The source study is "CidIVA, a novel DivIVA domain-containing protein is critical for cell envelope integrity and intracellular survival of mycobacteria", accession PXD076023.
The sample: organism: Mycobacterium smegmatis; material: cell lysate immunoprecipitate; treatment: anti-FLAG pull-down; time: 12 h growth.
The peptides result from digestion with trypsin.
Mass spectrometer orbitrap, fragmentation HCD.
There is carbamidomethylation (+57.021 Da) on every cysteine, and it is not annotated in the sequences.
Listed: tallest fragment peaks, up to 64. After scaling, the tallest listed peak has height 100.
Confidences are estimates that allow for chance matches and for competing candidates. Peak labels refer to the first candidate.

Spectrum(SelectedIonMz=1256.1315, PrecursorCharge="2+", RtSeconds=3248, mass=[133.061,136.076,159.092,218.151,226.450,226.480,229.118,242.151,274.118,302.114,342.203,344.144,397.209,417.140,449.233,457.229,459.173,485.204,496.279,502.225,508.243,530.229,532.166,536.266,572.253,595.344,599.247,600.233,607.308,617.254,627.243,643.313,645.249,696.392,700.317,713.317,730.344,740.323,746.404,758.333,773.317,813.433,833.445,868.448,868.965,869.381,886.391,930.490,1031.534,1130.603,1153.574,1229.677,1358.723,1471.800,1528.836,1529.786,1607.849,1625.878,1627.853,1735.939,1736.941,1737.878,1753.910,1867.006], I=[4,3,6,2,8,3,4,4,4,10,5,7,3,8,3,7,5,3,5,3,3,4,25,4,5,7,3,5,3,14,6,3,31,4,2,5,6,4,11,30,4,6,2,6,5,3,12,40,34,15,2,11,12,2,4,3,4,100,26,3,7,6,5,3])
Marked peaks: 218.151 y2 +AK | 449.233 y5 +SGS | 536.266 y6 +S | 746.404 y8 +PL | 833.445 y9 +S | 930.490 y10 +P | 1031.534 y11 +T | 1130.603 y12 +V | 1229.677 y13 +V | 1358.723 y14 +E | 1471.800 y15 +L | 1528.836 y16 +G | 1625.878 y17 +P | 813.433 y17^2 | 1753.910 y18 +Q | 1867.006 y19 +L | 302.114 b2 +DW | 417.140 b3 +D | 532.166 b4 +D | 645.249 b5 +L | 758.333 b6 +L | 886.391 b7 +Q | 1607.849 y17-H2O | 1735.939 y18-H2O | 868.448 y18-H2O^2 | 868.965 y18-NH3^2 | 627.243 b5-H2O | 740.323 b6-H2O | 869.381 b7-NH3 | 274.118 a2 | 617.254 a5 | 730.344 a6 | 229.118 internal DL | 242.151 internal LQ | 342.203 internal DLL | 344.144 internal DDL | 397.209 internal PGLE | 457.229 internal DDLL | 496.279 internal PGLEV | 595.344 internal PGLEVV | 159.092 W immonium
Hits:
1) DWDDLLQPGLEVVTPSPLSSGSAK (firm)
Chemical formula: C111H175N27O39; Precursor mass error: -2.2 ppm; Explained intensity: 81%; Bond coverage: 18 of 23; Neutral mass: 2510.248 Da